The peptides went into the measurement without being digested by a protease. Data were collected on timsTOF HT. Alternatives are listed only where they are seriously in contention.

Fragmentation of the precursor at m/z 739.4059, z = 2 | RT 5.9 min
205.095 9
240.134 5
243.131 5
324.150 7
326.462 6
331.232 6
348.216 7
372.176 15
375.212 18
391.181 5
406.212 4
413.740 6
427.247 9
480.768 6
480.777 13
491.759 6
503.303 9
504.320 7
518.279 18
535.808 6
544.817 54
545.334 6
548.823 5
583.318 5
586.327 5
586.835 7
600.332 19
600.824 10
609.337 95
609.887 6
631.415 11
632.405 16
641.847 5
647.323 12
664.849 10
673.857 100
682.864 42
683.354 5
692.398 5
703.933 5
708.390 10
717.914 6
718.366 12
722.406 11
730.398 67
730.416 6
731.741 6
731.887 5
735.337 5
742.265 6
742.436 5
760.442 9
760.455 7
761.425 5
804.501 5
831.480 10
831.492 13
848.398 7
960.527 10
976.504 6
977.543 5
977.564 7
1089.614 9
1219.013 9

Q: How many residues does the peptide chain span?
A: A total of 12 residues.

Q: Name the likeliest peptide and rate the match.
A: AFRKKEAEKEEL
Assignment confidence: very strong, 99%

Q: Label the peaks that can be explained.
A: 518.28: y4, 647.32: y5, 718.37: y6, 375.21: b3, 503.30: b4, 631.42: b5, 760.44: b6, 831.48: b7, 960.53: b8, 480.77: b8²⁺, 544.82: b9²⁺, 609.34: b10²⁺, 673.86: b11²⁺, 243.13: y2-H2O, 372.18: y3-H2O, 742.44: b6-H2O, 535.81: b9-H2O²⁺, 600.33: b10-H2O²⁺, 600.82: b10-NH3²⁺, 664.85: b11-H2O²⁺, 730.40: precursor-H2O²⁺

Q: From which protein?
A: Endoplasmic reticulum resident protein 29 (Erp29, P57759), residues 251 to 262.

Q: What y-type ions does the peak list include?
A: y4, y5 and y6.

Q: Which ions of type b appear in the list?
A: b3, b4, b5, b6, b7, b8, b9, b10 and b11.